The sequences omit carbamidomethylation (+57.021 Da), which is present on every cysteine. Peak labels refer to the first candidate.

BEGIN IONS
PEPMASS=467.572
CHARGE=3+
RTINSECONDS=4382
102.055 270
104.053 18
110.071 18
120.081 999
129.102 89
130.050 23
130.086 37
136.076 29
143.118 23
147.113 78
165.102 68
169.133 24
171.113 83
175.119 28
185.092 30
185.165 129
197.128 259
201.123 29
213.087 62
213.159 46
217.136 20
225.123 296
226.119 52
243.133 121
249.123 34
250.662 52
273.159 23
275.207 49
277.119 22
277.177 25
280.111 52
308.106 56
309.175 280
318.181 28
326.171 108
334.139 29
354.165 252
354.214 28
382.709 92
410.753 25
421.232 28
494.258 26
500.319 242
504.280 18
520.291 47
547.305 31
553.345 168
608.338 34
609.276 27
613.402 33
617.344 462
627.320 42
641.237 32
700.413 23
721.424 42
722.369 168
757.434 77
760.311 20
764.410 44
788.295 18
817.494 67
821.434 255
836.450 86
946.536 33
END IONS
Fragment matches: 120.08: F immonium; 102.06: E immonium; 500.32: y4; 129.10: y1-H2O; 147.11: y1; 817.49: y7; 308.11: b2; 280.11: a2; 250.66: y4^2; 275.21: y2; 627.32: y10^2; 130.09: y1-NH3; 946.54: y8; 613.40: y5; 641.24: b5; 547.31: y9^2; 334.14: int FEG; 354.21: int PQK; 318.18: int GFL
Peptide: FCFEGFLPQKK [0.99]
Mods: only the fixed ones
Formula: C67H97N15O16S
Bond coverage: 9 of 10
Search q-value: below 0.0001
Measured neutral mass: 1399.694 Da
Stretches of unproven order: P8-Q9

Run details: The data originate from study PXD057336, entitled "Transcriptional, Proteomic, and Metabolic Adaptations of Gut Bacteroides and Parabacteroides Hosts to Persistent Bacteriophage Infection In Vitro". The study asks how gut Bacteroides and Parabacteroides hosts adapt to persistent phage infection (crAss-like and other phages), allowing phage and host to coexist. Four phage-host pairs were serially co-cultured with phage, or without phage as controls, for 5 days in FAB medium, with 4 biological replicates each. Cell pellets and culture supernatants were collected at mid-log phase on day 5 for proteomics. Enzyme used for proteolysis: trypsin. Spectra from Orbitrap Exploris 480, fragmentation method HCD.